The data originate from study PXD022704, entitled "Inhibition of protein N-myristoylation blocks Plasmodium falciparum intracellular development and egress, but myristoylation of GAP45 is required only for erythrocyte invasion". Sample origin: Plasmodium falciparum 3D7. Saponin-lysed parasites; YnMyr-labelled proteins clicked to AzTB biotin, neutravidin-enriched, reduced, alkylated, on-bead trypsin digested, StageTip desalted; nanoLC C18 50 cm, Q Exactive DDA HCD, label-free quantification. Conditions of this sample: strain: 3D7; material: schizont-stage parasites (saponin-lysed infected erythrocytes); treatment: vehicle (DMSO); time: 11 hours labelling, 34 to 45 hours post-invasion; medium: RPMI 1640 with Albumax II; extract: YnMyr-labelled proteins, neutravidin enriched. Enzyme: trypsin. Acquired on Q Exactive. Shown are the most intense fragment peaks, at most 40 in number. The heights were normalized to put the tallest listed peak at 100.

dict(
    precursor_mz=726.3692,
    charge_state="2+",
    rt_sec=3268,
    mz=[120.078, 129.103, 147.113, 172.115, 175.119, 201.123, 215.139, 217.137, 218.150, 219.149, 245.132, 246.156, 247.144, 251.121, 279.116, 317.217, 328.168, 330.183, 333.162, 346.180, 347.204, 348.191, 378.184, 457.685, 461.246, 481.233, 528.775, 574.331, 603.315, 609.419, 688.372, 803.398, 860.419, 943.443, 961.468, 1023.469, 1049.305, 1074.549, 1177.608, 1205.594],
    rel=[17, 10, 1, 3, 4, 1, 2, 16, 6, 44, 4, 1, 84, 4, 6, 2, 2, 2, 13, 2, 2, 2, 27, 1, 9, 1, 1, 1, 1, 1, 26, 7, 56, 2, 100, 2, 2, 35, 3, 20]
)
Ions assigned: 175.119 (y1 +R); 246.156 (y2 +A); 347.204 (y3 +T); 461.246 (y4 +N); 574.331 (y5 +I); 688.372 (y6 +N); 803.398 (y7 +D); 860.419 (y8 +G); 961.468 (y9 +T); 481.233 (y9²⁺); 1074.549 (y10 +I); 1205.594 (y11 +M); 247.144 (b2 +VF); 378.184 (b3 +M); 528.775 (y10-H2O²⁺); 219.149 (a2); 215.139 (IT internal); 217.137 (MI-CO internal); 245.132 (MI internal); 251.121 (FM-CO internal); 279.116 (FM internal); 328.168 (MIT-H2O internal); 346.180 (MIT internal); 120.078 (imm. F)
Proposed peptide: VFMITGDNINTAR (firm, 99%)
Explained intensity: 90% | Cleavages seen: 11 of 12 | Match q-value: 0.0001 | Protein: P-type Ca(2+) transporter (PF3D7_0106300, Q76NN8) | Protein's organism: Plasmodium falciparum | Neutral mass: 1450.724 Da | Order taken from the database: V1-F2